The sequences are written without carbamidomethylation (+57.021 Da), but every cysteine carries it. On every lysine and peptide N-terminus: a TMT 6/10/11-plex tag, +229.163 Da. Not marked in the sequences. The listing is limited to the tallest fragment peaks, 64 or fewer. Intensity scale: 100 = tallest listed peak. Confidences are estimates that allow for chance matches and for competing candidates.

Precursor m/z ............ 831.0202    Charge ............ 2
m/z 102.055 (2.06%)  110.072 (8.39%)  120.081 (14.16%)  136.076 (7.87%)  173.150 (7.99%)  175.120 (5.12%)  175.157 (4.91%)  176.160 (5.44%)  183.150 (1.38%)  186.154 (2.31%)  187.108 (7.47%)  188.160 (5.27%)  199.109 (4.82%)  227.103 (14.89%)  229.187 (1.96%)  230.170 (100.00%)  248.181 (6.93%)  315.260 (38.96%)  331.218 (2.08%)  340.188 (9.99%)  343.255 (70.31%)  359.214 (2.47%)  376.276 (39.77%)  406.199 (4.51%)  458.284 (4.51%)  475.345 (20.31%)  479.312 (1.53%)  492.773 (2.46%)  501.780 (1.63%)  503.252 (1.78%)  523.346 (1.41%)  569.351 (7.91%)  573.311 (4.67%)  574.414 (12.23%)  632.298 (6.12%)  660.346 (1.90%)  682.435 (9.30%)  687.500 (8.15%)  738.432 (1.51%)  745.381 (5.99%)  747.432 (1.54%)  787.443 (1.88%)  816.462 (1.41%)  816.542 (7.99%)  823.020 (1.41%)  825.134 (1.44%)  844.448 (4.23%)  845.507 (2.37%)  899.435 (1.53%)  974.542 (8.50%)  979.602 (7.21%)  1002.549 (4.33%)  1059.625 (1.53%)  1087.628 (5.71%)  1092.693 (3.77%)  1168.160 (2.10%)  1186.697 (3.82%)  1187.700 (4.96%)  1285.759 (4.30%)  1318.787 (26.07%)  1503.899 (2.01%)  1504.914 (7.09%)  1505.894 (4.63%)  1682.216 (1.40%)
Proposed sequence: LPELYELVVK, very high
Chemical formula: C74[13C]8H135N13[15N]2O20
Calculated mass: 1660.0217 Da
Precursor error: +2.5 ppm
Share of listed intensity explained: 77%
Bond coverage: 8 of 9
Protein: Alpha-L-fucosidase (FUCA2, I3IVT2)
Residues: 199-208
Termini: one end was not made by the enzyme
Stretches of unproven order: P2-E3
Peak assignments: imm E = 102.06 | imm Y = 136.08 | PE-CO internal = 199.11 | PE internal = 227.10 | tag ion = 230.17 | a1 = 315.26 | PEL internal = 340.19 | b1 = 343.26 | y1 = 376.28 | ELY internal = 406.20 | y2 = 475.35 | PELY internal = 503.25 | b3 = 569.35 | y3 = 574.41 | PELYE internal = 632.30 | b4 = 682.44 | y4 = 687.50 | PELYEL internal = 745.38 | y5 = 816.54 | b5 = 845.51 | b6 = 974.54 | y6 = 979.60 | a7 = 1059.63 | b7 = 1087.63 | y7 = 1092.69 | b8 = 1186.70 | b8 iso1 = 1187.70 | b9 = 1285.76 | y9 = 1318.79

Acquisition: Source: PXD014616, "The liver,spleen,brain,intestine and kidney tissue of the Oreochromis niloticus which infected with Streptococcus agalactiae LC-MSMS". This one is from Oreochromis niloticus niloticus. The sample: fraction: 5. Digestion protease: trypsin. Fragmentation was carried out by HCD, with Q Exactive as the instrument.